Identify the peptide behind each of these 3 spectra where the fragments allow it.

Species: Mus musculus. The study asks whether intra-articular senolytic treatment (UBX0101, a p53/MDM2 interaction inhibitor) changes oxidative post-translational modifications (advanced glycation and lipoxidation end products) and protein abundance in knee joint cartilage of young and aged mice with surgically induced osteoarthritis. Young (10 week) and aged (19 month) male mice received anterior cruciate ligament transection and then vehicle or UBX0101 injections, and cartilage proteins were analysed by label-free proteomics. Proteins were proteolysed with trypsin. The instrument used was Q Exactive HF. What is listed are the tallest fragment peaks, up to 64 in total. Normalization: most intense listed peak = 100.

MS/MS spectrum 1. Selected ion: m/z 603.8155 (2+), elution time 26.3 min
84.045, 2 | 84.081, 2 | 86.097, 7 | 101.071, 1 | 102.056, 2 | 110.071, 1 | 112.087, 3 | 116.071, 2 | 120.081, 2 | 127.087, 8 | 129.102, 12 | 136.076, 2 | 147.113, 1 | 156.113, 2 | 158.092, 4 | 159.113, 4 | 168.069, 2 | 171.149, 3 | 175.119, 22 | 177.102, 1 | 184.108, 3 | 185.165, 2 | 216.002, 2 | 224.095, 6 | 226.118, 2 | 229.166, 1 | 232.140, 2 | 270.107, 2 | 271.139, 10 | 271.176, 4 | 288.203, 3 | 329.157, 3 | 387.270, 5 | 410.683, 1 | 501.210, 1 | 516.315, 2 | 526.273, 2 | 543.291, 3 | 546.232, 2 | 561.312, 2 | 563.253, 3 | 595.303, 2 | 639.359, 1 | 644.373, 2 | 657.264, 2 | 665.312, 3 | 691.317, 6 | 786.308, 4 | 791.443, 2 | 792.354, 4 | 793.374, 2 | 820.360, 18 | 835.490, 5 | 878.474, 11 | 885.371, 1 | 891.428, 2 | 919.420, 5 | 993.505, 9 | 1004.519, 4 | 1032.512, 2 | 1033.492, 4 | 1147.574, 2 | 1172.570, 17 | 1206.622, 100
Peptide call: [Carbamidomethyl]-RDSFQEVLR
P(correct): 85%
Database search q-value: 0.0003
Identified fragments:
ion	m/z
Imm-E-H2O	84.045
Imm-L/I	86.097
Imm-Q	101.071
Imm-E	102.056
Imm-R-NH3	112.087
Imm-F	120.081
y1-NH3	158.092
y1	175.119
y2-NH3	271.176
y2	288.203
b2	329.157
y3	387.270
b6 2+	410.683
y4	516.315
b4-NH3	546.232
b4	563.253
precursor-NH3 2+	595.303
y5	644.373
b5	691.317
y6	791.443
b6	820.360
y7	878.474
a7	891.428
b7	919.420
y8	993.505
a8	1004.519
b8	1032.512
precursor	1206.622

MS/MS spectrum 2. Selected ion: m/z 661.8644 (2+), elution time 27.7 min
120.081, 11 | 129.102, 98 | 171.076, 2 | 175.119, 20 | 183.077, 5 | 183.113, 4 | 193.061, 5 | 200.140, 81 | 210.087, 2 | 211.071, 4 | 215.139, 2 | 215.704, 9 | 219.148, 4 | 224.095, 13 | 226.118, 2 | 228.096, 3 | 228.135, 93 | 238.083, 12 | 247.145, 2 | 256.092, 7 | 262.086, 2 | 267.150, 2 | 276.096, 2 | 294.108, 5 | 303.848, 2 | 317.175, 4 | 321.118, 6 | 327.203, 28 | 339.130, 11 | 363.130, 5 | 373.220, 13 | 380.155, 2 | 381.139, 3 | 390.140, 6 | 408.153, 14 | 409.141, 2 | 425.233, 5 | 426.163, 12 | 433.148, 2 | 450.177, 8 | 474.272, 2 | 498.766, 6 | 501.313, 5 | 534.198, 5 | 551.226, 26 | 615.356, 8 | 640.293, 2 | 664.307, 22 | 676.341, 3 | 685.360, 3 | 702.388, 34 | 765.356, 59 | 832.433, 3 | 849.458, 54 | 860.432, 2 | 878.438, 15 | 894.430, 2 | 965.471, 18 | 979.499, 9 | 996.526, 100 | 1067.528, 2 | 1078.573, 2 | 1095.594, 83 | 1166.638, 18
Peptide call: [Carbamidomethyl]-VAVFFSNKPTR
P(correct): 75%
Identified fragments:
ion	m/z
Imm-F	120.081
a1	129.102
y1	175.119
a2	200.140
int VF-CO	219.148
b2	228.135
int VF	247.145
b3	327.203
y3	373.220
y7 2+	425.233
b4	474.272
y8 2+	498.766
y4	501.313
y5	615.356
y6-NH3	685.360
y6	702.388
y7-NH3	832.433
y7	849.458
y8-NH3	979.499
y8	996.526
y9-NH3	1078.573
y9	1095.594
y10	1166.638

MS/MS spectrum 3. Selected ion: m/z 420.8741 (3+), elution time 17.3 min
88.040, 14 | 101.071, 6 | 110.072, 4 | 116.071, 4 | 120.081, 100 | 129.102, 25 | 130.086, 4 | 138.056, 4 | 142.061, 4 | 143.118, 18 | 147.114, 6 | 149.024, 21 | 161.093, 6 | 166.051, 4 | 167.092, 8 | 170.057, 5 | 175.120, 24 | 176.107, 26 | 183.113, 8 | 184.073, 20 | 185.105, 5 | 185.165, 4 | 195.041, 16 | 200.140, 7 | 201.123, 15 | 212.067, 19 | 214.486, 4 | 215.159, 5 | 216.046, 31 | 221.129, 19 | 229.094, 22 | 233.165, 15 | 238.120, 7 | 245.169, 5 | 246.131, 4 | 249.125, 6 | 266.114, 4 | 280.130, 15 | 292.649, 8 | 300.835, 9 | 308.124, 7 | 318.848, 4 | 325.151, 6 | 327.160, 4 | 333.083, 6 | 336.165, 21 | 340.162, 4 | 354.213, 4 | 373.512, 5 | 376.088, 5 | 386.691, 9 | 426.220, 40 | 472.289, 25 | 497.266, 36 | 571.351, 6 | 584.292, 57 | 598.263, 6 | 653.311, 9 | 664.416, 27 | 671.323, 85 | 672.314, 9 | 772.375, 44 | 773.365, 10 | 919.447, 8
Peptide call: NNLFTSSAGH[Carbamidomethyl]R
P(correct): 90%
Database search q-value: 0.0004
Identified fragments:
ion	m/z
Imm-H	110.072
Imm-F	120.081
y1	175.120
y2 2+	185.105
b2-NH3	212.067
int FT-CO	221.129
b2	229.094
int FT	249.125
y5 2+	292.649
b3-NH3	325.151
y6-H2O 2+	327.160
y6 2+	336.165
y7 2+	386.691
y3	426.220
y4	497.266
y5	584.292
y6-H2O	653.311
y6	671.323
y7	772.375
y8	919.447